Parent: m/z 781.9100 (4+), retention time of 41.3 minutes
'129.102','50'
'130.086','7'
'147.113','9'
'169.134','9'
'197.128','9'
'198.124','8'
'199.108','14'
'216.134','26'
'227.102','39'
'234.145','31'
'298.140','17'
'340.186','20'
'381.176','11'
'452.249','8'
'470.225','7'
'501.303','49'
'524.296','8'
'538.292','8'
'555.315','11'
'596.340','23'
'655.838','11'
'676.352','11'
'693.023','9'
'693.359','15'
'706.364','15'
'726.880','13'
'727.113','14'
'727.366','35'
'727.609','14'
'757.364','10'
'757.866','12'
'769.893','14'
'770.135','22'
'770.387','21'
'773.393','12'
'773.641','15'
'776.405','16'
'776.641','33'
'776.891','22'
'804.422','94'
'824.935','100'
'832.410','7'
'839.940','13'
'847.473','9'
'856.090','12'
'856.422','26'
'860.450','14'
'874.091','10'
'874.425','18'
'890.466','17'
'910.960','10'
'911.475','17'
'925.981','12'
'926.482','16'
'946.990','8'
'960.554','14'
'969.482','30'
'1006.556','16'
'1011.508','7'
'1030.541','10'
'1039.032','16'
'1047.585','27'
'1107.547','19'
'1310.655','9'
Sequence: (ac)-SKPELPPGLSPEATAPVTPSRPEGGEPGLSK (probable, 90%)
Calculated monoisotopic mass: 3123.6088 Da; Precursor mass error: +0.7 ppm; Matched intensity: 39%; Backbone bonds with an ion: 11 of 30; Source protein: Partner of Y14 and mago (PYM1, Q9BRP8); Neutral mass: 3123.611 Da; Stretches of unproven order: S1-P3, E4-S10, P11-E12, P16-V17, P19-E26, P27-L29
Matched peaks: 804.42 [y16 2+]; 129.10 [y1-H2O]; 501.30 [y5]; 727.37 [y8-NH3]; 234.15 [y2]; 216.13 [y2-H2O]; 340.19 [internal-PEL]; 298.14 [internal-PEA]; 890.47 [y18 2+]; 926.48 [y19 2+ M+1]; 1039.03 [y21 2+]; 693.36 [y28 4+]; 706.36 [y14 2+]; 839.94 [y17 2+]; 925.98 [y19 2+]; 655.84 [y13 2+]; 147.11 [y1]; 693.02 [y21 3+]; 452.25 [internal-PPGLS]; 470.23 [internal-PEATA]; 130.09 [y1-NH3]

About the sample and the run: Origin (species): Homo sapiens. Proteins were proteolysed with trypsin. Acquired with HCD fragmentation.